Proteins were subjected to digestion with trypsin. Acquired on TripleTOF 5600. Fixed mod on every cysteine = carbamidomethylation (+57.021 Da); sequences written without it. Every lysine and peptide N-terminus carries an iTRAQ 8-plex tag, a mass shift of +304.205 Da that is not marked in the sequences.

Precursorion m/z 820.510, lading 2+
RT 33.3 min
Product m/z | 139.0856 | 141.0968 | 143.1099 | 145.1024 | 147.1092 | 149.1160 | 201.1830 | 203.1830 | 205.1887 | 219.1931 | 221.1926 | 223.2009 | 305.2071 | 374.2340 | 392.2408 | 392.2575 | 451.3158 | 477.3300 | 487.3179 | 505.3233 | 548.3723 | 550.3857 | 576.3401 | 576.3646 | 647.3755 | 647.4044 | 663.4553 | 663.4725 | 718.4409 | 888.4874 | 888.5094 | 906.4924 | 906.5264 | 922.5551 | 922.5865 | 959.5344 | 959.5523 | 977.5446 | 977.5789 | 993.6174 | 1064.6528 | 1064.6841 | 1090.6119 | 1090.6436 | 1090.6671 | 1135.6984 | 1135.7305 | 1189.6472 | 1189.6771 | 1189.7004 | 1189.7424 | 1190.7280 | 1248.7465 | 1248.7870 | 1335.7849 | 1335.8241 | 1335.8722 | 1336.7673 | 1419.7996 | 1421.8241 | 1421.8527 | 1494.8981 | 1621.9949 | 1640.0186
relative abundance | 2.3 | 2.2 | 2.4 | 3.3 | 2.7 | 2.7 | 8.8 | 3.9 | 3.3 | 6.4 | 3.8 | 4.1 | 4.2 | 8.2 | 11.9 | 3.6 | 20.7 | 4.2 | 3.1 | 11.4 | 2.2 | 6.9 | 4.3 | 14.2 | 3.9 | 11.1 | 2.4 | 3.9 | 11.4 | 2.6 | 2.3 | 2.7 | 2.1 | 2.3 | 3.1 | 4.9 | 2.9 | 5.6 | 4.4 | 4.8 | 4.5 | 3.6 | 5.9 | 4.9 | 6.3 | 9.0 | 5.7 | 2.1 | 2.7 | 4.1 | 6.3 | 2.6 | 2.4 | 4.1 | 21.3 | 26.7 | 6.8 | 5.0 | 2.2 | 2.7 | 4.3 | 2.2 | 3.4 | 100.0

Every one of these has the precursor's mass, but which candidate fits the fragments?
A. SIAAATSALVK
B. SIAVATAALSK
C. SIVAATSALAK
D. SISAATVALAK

SIAAATSALVK (A). The matched b and y ions number 17 for A, 8 for B, 6 for C and 6 for D.

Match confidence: 0.99
Fragment annotation:
392.2408,b1
451.3158,y1
477.3300,a2
487.3179,b2-H2O
505.3233,b2
548.3723,a3
550.3857,y2
576.3646,b3
647.4044,b4
663.4725,y3
718.4409,b5
888.5094,b7-H2O
906.5264,b7
922.5865,y6
959.5523,b8-H2O
977.5446,b8
993.6174,y7
1064.6528,y8
1090.6436,b9
1135.6984,y9
1189.7004,b10
1248.7870,y10
1640.0186,parent